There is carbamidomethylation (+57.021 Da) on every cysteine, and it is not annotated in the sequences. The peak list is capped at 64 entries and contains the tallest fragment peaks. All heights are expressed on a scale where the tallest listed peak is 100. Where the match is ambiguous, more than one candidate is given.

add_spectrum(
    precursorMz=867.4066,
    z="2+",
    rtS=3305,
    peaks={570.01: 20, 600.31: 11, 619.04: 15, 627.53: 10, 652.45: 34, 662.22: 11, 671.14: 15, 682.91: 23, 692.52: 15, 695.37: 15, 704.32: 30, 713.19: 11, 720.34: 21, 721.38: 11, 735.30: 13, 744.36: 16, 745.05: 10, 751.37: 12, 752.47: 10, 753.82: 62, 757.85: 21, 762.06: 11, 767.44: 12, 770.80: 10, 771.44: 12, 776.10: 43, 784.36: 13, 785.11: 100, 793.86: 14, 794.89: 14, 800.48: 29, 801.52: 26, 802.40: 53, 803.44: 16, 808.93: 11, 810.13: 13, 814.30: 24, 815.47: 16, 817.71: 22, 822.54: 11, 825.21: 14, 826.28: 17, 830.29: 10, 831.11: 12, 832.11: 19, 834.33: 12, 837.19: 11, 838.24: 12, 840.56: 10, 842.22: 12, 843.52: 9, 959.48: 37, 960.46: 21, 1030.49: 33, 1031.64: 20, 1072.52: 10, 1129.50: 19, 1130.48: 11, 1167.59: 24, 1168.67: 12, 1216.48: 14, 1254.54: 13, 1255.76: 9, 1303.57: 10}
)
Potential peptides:
1. VESDSSGIVRHSQGEF, probability 99%
PTMs: none; Formula: C72H112N22O28; Calculated monoisotopic mass: 1732.8016 Da; Precursor error: -1.7 ppm; Protein match: Translation initiation factor eIF2B subunit alpha (gcn3, Q9USP0); Residues: 2-17; Neutral mass: 1732.799 Da
Peak labels: y6 (704.32); y8 (959.48); y9 (1072.52); y10 (1129.50); y11 (1216.48); y12 (1303.57); y12^2+ (652.45); y14^2+ (753.82); b7 (662.22); b10 (1030.49); b11 (1167.59); b12 (1254.54); b15^2+ (785.11); y8 isotope (960.46); b10 isotope (1031.64); y10 isotope (1130.48); b11 isotope (1168.67)

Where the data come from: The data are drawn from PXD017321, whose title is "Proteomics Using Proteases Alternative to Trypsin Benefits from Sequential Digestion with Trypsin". The sample is from Schizosaccharomyces pombe OY26. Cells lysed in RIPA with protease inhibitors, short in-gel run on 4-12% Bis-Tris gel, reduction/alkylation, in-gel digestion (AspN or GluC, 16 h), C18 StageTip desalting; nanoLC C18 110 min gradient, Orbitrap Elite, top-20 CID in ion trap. Sample conditions: strain: oy26; material: whole cell lysate; extract: in-gel digest with AspN. Digested with Asp-N. Fragmentation: CID; instrument: LTQ Orbitrap Elite. The fragment scans are low resolution (about ±0.5 m/z).